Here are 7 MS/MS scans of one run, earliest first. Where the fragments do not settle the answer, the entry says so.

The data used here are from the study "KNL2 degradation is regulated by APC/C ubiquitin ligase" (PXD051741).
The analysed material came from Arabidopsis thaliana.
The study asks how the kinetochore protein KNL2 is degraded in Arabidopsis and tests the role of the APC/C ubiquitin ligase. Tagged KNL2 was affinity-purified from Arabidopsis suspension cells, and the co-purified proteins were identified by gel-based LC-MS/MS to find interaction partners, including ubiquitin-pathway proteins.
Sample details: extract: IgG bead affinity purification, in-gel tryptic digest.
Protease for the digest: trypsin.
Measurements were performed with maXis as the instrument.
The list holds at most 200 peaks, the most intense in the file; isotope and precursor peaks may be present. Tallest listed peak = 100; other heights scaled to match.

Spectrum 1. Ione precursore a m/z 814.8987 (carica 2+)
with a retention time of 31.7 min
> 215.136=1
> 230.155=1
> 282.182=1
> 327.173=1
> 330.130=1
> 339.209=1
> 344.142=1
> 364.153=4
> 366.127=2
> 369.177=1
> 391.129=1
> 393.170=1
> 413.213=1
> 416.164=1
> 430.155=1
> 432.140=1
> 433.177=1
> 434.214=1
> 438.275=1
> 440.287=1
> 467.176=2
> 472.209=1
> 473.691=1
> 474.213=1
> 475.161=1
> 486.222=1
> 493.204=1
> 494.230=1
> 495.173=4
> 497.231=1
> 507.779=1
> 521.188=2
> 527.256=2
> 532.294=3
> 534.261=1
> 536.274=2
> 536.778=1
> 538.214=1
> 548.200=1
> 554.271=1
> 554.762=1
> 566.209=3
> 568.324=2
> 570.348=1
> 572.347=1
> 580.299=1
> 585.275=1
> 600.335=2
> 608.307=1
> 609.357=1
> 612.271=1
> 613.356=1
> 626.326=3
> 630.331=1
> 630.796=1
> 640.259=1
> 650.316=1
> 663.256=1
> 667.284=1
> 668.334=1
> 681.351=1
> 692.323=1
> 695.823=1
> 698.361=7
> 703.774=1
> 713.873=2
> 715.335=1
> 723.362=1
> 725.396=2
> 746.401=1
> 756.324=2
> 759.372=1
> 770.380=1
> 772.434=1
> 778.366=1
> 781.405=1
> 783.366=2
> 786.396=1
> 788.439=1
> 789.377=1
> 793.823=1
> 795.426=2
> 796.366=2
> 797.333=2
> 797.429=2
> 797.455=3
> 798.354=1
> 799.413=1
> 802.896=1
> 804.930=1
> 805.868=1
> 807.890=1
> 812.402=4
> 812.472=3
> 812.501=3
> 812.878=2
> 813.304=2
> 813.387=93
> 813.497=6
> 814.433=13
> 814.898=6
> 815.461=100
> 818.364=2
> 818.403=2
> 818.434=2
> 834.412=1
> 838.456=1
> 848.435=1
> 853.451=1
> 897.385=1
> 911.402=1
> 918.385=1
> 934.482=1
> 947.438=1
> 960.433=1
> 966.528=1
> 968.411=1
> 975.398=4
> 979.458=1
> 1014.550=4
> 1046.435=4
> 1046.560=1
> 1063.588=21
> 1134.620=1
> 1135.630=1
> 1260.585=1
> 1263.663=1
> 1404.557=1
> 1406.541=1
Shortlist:
1. SDYEAPIQVVNHEK (confident)
Mass error: -0.8 ppm; Backbone bonds with an ion: 10 of 13
Identified fragments:
ion	m/z
internal-API	282.18
internal-YEA	364.15
b_3	366.13
y_3	413.21
internal-IQVV	440.29
a_4	467.18
b_4	495.17
y_4	527.26
y_9++	532.29
a_5	538.21
b_5-H2O	548.20
b_5	566.21
y_5-H2O	608.31
y_5	626.33
b_6	663.26
y_12++	713.87
y_6	725.40
precursor++	814.90
y_7	853.45
y_8	966.53
y_9-NH3	1046.56
y_9	1063.59
y_10	1134.62
y_10 iso1	1135.63
y_11	1263.66

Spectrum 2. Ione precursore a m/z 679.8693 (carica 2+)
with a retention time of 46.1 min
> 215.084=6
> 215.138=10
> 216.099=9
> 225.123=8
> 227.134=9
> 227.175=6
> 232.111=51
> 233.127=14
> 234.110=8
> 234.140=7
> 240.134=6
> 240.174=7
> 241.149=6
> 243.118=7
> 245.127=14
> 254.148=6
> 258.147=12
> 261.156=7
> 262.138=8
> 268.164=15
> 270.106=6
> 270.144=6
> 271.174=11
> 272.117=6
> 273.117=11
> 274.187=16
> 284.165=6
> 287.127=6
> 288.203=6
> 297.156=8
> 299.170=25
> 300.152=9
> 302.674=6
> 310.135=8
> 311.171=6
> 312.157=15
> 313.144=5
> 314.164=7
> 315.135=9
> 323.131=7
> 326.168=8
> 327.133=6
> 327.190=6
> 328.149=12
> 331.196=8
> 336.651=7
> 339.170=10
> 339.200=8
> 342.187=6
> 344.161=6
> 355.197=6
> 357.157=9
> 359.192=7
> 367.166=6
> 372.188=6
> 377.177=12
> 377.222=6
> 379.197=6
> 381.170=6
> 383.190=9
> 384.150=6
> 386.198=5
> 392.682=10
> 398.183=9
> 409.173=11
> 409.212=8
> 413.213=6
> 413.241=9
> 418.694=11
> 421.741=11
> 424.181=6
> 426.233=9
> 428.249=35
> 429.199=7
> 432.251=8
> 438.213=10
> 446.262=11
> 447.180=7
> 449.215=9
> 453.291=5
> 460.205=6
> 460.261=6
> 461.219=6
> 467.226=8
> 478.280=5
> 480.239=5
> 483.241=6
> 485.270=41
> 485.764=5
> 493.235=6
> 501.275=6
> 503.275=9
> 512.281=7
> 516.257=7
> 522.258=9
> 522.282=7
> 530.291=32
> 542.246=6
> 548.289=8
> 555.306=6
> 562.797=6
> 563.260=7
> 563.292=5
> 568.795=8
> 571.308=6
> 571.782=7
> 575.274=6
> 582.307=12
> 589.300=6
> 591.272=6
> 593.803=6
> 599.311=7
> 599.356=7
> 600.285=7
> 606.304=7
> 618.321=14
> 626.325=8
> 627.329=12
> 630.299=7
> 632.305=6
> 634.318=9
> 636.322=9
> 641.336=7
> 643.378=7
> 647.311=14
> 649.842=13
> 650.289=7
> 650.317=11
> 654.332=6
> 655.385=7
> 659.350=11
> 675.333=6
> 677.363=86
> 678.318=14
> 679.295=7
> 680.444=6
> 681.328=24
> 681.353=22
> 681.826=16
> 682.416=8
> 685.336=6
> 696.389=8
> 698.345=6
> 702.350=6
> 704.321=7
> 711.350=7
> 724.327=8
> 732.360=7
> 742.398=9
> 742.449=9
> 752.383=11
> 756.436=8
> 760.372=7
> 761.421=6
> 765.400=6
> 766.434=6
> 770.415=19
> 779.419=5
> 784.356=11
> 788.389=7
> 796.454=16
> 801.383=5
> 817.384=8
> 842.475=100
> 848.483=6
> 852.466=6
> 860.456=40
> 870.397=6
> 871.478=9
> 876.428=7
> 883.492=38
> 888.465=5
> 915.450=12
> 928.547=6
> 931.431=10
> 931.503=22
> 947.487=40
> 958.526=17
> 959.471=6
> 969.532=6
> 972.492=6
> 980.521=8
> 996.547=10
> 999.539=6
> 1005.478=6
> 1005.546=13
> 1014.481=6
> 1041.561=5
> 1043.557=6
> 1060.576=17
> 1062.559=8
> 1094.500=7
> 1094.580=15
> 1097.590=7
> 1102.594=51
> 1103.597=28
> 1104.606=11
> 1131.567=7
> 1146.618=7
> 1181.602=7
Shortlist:
1. ANILSPIQLM[+15.9949]DK (fairly confident)
Mass error: -2.6 ppm; Backbone bonds with an ion: 7 of 11
Identified fragments:
ion	m/z
y_2	262.14
a_3	271.17
b_3	299.17
y_3	409.17
y_4	522.26
y_9-NH3++	522.28
y_5-H2O	632.31
y_5	650.32
y_7-CH4SO	796.45
y_7	860.46
y_8-CH4SO	883.49
y_8	947.49
y_9-NH3	1043.56
y_9	1060.58
b_10	1097.59

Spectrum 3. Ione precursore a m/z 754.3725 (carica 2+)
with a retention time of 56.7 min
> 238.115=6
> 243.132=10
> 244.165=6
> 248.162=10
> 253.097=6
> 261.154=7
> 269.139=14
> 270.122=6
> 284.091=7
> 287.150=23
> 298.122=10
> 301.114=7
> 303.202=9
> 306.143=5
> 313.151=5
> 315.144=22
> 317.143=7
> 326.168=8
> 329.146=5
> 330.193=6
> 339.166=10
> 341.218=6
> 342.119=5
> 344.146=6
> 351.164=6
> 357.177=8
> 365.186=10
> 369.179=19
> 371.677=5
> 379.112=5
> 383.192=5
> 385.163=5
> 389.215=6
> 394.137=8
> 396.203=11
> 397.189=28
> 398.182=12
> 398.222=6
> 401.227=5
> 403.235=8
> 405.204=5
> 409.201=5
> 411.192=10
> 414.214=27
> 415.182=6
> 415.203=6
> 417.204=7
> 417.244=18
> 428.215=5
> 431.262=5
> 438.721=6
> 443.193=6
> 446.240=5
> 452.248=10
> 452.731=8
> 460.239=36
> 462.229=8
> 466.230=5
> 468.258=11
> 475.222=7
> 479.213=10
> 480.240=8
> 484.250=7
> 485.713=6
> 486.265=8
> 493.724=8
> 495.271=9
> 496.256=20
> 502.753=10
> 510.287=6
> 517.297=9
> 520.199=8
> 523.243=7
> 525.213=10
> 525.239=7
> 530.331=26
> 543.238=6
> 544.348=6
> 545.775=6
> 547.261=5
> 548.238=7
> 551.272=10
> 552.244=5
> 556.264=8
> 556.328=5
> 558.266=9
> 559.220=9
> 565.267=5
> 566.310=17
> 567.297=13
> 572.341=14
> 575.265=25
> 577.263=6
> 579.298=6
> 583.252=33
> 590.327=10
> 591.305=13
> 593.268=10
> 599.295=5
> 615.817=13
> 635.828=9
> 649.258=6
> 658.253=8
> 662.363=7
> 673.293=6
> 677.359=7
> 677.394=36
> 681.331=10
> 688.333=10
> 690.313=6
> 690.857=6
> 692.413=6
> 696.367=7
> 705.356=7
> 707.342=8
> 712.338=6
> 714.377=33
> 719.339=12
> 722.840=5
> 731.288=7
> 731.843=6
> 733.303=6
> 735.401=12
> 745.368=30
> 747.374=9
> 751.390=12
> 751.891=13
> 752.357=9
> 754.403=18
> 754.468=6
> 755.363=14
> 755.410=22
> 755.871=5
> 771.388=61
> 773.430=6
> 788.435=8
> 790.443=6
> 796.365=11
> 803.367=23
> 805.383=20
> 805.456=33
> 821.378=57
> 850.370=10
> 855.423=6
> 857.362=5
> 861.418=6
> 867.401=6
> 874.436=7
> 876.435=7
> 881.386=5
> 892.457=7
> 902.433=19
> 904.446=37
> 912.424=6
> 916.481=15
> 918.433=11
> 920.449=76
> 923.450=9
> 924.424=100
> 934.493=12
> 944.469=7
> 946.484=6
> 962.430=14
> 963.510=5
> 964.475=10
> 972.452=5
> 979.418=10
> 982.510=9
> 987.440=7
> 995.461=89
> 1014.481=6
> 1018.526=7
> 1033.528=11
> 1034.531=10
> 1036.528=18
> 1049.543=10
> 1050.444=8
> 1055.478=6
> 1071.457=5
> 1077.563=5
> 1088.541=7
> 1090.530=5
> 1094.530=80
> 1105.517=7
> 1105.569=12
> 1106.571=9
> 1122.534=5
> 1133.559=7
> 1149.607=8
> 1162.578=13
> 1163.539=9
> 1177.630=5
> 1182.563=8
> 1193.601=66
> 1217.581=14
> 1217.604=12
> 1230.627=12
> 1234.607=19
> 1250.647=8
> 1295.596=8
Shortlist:
1. QWVVAGADDMFIR (confident)
Mass error: +1.0 ppm; Backbone bonds with an ion: 8 of 12
Identified fragments:
ion	m/z
a_2	287.15
b_2-NH3	298.12
b_2	315.14
b_3-H2O	396.20
b_3-NH3	397.19
b_3	414.21
b_4-H2O	495.27
b_4-NH3	496.26
y_4	566.31
b_5-NH3	567.30
y_5	681.33
precursor-H2O++	745.37
y_6	796.37
y_7-NH3	850.37
y_7	867.40
y_8	924.42
y_9	995.46
y_10	1094.53
y_11	1193.60

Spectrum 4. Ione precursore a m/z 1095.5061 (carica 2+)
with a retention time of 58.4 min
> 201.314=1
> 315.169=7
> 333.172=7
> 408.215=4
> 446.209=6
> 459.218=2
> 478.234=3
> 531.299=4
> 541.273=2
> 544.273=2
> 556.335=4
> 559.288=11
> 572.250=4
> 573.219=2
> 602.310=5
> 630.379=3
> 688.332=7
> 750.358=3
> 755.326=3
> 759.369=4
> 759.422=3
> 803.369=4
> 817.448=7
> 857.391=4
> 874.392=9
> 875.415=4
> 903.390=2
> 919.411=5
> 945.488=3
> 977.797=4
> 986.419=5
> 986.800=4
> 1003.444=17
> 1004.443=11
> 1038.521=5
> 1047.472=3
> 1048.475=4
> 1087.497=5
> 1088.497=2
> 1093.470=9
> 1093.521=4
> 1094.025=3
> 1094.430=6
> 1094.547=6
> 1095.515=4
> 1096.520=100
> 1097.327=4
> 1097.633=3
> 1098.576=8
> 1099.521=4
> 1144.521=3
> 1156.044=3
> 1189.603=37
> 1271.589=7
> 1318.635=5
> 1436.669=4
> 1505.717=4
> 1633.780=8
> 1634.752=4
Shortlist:
1. LSEDFYFQIQPTEMQDAK (tentative)
Identified fragments:
ion	m/z
y_3-H2O	315.17
y_3	333.17
b_6	755.33
y_8	919.41
y_16-H2O++	986.42
y_9	1047.47
y_9 iso1	1048.48
b_10	1271.59

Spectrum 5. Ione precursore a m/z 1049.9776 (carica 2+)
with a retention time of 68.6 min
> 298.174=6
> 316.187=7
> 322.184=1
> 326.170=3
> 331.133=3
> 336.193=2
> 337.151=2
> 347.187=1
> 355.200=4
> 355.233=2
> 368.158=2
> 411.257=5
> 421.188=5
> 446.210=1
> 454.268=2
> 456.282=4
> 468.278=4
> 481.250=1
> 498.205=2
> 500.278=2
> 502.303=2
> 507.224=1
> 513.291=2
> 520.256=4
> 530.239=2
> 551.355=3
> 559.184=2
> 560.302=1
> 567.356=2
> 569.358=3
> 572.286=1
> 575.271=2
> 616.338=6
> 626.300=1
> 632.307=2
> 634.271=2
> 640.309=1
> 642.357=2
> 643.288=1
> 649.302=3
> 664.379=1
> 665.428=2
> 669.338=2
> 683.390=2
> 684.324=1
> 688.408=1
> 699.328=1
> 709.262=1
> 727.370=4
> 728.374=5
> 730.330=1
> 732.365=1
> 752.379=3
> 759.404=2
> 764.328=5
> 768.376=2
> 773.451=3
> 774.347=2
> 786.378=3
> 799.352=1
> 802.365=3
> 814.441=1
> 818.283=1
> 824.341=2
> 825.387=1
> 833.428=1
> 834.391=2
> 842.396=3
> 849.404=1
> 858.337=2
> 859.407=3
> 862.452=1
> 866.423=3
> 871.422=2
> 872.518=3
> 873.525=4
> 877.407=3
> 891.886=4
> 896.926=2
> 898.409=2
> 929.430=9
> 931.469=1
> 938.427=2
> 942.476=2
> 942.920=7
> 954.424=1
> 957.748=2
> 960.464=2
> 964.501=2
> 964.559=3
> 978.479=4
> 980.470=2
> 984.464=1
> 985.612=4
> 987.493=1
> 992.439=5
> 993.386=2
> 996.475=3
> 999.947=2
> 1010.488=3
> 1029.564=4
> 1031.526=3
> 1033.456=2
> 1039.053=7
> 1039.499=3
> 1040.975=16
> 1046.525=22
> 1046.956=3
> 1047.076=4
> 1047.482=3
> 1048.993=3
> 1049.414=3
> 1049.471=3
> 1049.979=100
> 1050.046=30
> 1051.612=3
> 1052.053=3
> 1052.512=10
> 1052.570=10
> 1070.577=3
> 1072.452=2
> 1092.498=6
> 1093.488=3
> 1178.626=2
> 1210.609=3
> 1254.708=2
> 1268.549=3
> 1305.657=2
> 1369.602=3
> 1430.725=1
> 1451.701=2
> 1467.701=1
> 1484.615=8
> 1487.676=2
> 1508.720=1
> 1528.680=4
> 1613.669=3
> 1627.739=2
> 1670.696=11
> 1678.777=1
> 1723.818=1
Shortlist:
1. TLTIGEDTFEDLDEVMDR (confident)
Mass error: -0.3 ppm; Backbone bonds with an ion: 14 of 17
Identified fragments:
ion	m/z
b_3-H2O	298.17
b_3	316.19
b_4-H2O	411.26
y_3	421.19
b_5-H2O	468.28
y_4	520.26
y_5	649.30
y_6	764.33
y_7-H2O	859.41
y_7	877.41
y_16++	942.92
b_9-H2O	960.46
b_9	978.48
y_8	992.44
precursor-H2O++	1040.98
precursor++	1049.98
y_10	1268.55
y_11	1369.60
y_12	1484.62
y_13	1613.67
y_14	1670.70
b_15	1678.78

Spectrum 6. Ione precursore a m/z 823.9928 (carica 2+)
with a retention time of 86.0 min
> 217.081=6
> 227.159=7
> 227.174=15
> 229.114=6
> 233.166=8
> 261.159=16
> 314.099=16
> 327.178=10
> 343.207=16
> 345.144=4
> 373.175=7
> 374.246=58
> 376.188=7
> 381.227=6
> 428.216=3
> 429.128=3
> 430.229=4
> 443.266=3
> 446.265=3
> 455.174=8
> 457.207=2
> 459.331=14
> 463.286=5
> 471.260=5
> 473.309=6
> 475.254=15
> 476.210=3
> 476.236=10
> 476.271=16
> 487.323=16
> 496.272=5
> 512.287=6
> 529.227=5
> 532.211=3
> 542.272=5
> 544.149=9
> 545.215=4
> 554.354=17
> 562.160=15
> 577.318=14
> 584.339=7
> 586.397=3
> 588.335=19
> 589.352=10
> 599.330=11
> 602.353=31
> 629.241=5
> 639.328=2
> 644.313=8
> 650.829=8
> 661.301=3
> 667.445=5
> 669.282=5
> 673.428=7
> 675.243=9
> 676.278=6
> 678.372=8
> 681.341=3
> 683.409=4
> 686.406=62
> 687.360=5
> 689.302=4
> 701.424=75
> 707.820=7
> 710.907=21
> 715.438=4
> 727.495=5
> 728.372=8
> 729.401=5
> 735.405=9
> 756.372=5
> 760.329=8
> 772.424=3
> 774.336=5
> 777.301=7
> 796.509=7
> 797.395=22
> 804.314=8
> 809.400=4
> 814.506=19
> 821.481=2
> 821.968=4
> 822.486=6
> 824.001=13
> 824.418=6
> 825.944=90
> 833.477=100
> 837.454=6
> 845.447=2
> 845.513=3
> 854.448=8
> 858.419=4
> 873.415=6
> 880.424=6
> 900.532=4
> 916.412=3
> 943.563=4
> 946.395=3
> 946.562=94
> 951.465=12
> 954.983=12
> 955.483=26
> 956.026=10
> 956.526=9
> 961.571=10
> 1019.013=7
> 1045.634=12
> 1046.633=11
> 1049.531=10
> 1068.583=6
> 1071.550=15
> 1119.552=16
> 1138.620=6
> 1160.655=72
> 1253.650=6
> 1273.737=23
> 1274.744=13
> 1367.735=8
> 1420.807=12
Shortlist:
1. ILFLDVIFPLSLEK (confident)
Mass error: +0.9 ppm; Backbone bonds with an ion: 9 of 13
Identified fragments:
ion	m/z
b_2	227.17
internal-LF-CO	233.17
internal-LF	261.16
b_3	374.25
internal-FLD	376.19
a_4	459.33
internal-FLDV	475.25
y_4	476.27
b_4	487.32
b_5-H2O	584.34
y_5	589.35
b_5	602.35
a_6	673.43
b_6-H2O	683.41
y_6	686.41
b_6	701.42
y_12++	710.91
b_7	814.51
y_7	833.48
b_8-H2O	943.56
y_8	946.56
b_8	961.57
y_9	1045.63
y_9 iso1	1046.63
y_10	1160.66
y_11	1273.74
y_11 iso1	1274.74
y_12	1420.81
Probable co-eluting peptide: IDGSGQMAITVDVEVASDTPHPAR (3+, m/z 822.74): y_3 343.21, y_5 577.32, y_6 678.37, b_8 760.33, b_9 873.42, y_8 880.42, y_9 951.47

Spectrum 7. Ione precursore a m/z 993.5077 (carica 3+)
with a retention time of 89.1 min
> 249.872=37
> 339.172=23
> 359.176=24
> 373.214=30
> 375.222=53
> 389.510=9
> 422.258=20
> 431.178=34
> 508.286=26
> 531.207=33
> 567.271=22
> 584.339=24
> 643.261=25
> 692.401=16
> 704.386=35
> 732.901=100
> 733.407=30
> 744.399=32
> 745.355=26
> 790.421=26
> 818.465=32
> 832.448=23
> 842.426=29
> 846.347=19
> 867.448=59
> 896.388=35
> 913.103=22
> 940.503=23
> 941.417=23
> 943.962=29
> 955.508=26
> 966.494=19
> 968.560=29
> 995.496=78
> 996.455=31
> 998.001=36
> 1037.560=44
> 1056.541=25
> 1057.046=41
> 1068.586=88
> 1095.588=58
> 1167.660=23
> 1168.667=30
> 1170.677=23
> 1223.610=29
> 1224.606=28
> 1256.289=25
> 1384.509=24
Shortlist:
1. LILGDSELNLVDTVDSAEQVYSELLDK (fairly confident)
Mass error: -0.2 ppm; Backbone bonds with an ion: 8 of 26
Identified fragments:
ion	m/z
y_3	375.22
internal-DTVD	431.18
y_6	704.39
y_7	867.45
b_9	955.51
y_8	966.49
b_10	1068.59
b_11	1167.66
b_11 iso1	1168.67
y_10	1223.61
y_10 iso1	1224.61